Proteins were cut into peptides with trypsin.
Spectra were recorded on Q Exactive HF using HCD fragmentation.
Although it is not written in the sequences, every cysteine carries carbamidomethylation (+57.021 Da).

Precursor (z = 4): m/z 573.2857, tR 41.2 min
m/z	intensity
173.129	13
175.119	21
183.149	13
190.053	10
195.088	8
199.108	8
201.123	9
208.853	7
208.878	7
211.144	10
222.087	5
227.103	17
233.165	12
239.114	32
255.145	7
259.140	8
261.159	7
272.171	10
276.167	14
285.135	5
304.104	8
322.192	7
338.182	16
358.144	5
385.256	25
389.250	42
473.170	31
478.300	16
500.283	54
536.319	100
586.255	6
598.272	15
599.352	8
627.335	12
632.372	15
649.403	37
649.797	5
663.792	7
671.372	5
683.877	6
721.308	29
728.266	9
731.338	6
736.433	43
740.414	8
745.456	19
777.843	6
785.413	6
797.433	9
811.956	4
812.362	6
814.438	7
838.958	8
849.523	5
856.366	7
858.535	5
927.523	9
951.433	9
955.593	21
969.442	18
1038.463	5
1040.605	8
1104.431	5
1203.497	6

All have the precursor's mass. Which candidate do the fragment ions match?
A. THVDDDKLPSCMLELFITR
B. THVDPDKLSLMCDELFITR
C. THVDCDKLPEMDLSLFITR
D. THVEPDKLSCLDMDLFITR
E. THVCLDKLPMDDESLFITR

C: THVDCDKLPEMDLSLFITR.

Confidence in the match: very strong, 99%
Ions assigned: 173.129 = internal-LS-28, 175.119 = y1, 183.149 = internal-LP-28, 199.108 = internal-PE-28, 201.123 = internal-LS, 211.144 = internal-LP, 227.103 = internal-PE, 233.165 = internal-LF-28, 239.114 = b2, 259.140 = y2-17, 261.159 = internal-LF, 276.167 = y2, 338.182 = b3, 358.144 = internal-PEM, 389.250 = y3, 473.170 = internal-PEMD, 536.319 = y4, 586.255 = internal-PEMDL, 598.272 = b10^2+, 632.372 = y5-17, 649.403 = y5, 663.792 = b11^2+, 721.308 = b12^2+, 728.266 = b6, 736.433 = y6, 777.843 = b13^2+, 812.362 = b14-18^2+, 849.523 = y7, 856.366 = b7, 951.433 = b16^2+, 969.442 = b8